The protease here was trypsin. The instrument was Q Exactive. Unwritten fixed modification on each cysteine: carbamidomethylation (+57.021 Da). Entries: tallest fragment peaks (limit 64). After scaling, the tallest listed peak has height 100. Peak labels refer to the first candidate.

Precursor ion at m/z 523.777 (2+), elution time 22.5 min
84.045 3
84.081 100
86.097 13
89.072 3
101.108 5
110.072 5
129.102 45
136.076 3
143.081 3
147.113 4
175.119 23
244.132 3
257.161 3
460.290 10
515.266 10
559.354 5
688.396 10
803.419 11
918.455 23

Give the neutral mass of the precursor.
Evaluating 2 × (m/z − 1.00728) gives 1045.539 Da.

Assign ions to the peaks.
84.045 [imm E-H2O]; 84.081 [imm K-NH3]; 101.108 [a1]; 175.119 [y1]; 244.132 [b2]; 257.161 [y2-NH3]; 460.290 [y4]; 515.266 [p-NH3^2]; 559.354 [y5]; 688.396 [y6]; 803.419 [y7]; 918.455 [y8]

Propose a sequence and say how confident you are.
{"KDDEVSVVR": "99%"}

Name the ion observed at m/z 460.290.
The m/z 460.290 peak is y4, meaning the last 4 residues (SVVR), charge 1+.

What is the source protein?
KOW domain-containing protein (PANT1444_LOCUS5084, A0A7S0HHD8), residues 71 to 79.

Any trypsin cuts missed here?
Yes: after K1 (1 in all).

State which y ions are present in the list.
y1, y4, y5, y6, y7 and y8.